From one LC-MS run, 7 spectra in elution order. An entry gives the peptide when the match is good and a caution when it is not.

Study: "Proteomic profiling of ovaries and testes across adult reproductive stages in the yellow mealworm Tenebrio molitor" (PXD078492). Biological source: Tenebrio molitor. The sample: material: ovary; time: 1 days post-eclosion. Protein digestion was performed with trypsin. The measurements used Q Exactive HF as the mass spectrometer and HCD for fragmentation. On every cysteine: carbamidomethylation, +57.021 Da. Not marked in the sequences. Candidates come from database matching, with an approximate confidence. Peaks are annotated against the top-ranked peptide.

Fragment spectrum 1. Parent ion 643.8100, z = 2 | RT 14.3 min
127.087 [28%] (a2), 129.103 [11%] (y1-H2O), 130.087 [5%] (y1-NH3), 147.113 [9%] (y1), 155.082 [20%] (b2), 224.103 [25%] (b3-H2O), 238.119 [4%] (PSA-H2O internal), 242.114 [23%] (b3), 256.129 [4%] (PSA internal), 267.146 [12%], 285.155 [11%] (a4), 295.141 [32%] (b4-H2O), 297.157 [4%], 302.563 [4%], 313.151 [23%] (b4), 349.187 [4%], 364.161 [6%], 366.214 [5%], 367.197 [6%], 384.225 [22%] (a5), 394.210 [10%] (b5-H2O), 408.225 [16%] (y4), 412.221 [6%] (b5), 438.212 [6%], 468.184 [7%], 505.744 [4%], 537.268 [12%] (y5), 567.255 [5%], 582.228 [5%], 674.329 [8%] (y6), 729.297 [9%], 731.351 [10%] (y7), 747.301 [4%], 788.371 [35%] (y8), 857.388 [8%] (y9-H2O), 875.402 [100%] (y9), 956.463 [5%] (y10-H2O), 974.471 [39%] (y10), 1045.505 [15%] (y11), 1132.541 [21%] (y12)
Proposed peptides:
1. GPSAVSGGHEGGFK 0.99
Formula: C55H83N17O19 | Error: +0.3 ppm | Residues the ladder does not order: G1-P2, G11-F13

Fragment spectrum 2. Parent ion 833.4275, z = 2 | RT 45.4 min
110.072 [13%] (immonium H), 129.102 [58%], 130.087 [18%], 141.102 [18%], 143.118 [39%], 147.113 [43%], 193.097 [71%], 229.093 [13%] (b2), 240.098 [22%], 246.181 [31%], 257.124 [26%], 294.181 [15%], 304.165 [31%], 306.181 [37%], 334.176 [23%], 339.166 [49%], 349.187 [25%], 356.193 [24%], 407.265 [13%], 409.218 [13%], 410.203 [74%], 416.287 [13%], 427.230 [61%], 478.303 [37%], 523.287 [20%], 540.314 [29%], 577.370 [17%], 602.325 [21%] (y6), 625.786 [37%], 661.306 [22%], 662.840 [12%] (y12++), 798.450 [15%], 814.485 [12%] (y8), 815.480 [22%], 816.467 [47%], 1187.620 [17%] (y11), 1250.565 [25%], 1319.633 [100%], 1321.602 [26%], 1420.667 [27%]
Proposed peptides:
1. NNIHCNVIVPTAASR 0.90
Formula: C69H116N24O22S | Error: -0.7 ppm | Residues the ladder does not order: C5-V7, I8-V9, P10-R15

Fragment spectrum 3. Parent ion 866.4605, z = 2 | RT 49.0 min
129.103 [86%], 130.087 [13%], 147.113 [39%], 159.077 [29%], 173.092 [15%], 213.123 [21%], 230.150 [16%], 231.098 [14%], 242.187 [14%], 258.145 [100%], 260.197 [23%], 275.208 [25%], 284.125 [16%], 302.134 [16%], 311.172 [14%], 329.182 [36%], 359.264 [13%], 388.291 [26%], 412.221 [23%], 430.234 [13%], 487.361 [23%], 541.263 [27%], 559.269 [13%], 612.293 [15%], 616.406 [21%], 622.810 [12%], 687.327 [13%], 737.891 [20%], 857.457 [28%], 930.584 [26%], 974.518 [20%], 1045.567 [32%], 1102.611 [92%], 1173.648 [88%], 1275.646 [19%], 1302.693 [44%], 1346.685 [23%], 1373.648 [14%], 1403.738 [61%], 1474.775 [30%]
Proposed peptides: unknown

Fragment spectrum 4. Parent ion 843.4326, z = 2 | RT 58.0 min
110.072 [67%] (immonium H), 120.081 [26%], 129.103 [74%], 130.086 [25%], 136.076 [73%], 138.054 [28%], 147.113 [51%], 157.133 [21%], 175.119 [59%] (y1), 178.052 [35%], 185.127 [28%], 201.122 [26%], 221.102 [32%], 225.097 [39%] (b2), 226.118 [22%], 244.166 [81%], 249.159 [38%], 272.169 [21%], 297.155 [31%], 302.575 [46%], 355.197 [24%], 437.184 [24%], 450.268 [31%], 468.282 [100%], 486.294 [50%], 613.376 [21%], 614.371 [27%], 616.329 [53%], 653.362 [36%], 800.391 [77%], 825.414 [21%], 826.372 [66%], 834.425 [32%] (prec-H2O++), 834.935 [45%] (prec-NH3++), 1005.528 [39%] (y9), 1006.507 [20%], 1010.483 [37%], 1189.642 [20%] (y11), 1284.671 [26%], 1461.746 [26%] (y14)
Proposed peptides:
1. HSSNAAISQISSTLNR 0.90
Formula: C68H116N24O26 | Error: +0.8 ppm | Residues the ladder does not order: H1-S2, S3-A5, A6-I7, S8-N15

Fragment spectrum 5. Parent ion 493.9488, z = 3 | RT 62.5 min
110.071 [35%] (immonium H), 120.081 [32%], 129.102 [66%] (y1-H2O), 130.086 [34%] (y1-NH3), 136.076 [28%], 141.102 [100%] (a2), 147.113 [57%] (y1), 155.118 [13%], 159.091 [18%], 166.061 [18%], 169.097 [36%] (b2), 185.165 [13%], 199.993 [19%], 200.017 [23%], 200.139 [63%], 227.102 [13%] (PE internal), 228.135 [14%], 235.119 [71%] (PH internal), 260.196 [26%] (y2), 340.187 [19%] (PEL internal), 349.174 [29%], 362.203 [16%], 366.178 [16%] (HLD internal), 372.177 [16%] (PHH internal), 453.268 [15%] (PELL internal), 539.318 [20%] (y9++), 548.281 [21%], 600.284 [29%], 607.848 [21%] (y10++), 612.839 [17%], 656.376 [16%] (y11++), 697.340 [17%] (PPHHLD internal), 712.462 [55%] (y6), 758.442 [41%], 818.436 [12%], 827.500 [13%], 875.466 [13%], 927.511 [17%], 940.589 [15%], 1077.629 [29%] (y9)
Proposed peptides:
1. APPHHLDPELLIK 0.99
Formula: C69H110N18O18 | Error: +0.0 ppm | Residues the ladder does not order: A1-P2, H5-D7, P8-L11

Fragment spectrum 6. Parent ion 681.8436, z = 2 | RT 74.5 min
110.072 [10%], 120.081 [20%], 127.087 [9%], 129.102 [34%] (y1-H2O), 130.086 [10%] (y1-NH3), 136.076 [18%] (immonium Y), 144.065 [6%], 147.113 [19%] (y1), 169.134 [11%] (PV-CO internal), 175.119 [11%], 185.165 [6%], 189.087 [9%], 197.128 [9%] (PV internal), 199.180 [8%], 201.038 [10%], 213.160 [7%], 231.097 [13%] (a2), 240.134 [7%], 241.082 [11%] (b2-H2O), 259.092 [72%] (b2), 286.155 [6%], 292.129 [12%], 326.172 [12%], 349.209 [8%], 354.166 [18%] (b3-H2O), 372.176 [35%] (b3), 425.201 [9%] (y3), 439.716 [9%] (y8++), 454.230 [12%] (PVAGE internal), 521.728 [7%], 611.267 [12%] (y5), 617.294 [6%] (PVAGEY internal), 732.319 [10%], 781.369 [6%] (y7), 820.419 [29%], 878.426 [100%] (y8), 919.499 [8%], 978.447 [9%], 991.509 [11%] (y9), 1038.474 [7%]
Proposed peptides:
1. EEIIPVAGEYDK 0.99
Formula: C61H95N13O22 | Error: +0.9 ppm | Residues the ladder does not order: V6-A7, G8-E9, Y10-D11

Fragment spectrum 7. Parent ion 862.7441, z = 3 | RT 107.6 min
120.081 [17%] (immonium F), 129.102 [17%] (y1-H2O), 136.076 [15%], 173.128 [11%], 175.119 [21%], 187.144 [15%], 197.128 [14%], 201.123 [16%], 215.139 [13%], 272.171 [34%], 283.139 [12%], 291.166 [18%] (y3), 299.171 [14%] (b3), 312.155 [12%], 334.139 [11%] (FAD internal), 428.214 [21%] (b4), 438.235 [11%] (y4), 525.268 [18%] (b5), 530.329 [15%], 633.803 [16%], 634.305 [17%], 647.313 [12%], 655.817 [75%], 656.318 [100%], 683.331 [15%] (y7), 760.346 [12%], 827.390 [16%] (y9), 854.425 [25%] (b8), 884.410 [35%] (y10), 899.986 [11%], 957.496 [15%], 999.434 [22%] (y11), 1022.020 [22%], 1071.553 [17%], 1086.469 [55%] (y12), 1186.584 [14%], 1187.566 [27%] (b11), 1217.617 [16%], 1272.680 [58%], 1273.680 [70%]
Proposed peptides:
1. LGQEPETVFADITVSDGGSSASFSGK 0.90
Formula: C111H172N28O43 | Error: -1.1 ppm | Residues the ladder does not order: L1-Q3, E6-V8, F9-D11, I12-V14, G18-S19, S20-S22, S24-K26